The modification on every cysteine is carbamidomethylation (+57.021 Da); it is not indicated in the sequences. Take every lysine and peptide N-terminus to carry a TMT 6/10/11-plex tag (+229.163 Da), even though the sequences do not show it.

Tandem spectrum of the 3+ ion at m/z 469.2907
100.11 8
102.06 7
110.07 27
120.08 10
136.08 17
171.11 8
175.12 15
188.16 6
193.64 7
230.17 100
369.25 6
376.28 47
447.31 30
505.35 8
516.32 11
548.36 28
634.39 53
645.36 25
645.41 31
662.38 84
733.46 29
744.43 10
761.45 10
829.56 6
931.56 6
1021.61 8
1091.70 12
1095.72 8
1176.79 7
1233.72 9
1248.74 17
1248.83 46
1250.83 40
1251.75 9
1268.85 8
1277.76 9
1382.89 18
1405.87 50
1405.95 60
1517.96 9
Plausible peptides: {"RFEVPTAK": "firm"}
Modified residues: only the fixed ones | Formula: C59[13C]8H110N14[15N]2O16 | Error: +0.6 ppm | Backbone bonds with an ion: 6 of 7 | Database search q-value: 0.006 | Taxon: Homo sapiens | Termini: one end was not made by the enzyme | Order not shown by the fragments: F2-E3
Identified fragments:
- y1, 376.28
- y2, 447.31
- y3, 548.36
- y4, 645.41
- b1²⁺, 193.64
- b3, 662.38
- b4, 761.45
- b2-NH3, 516.32
- b3-NH3, 645.36
- b4-NH3, 744.43
- a2, 505.35
- a3, 634.39
- a4, 733.46
- prec, 1405.87
- Imm-E, 102.06
- Imm-F, 120.08
- intact tag, 230.17

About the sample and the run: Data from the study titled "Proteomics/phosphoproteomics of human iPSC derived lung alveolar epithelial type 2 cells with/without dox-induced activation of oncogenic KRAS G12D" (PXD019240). Organism of origin: Homo sapiens. Protease for the digest: trypsin. The data come from Q Exactive HF-X. Processing: isotope clusters collapsed and converted to charge 1; other peaks left as measured.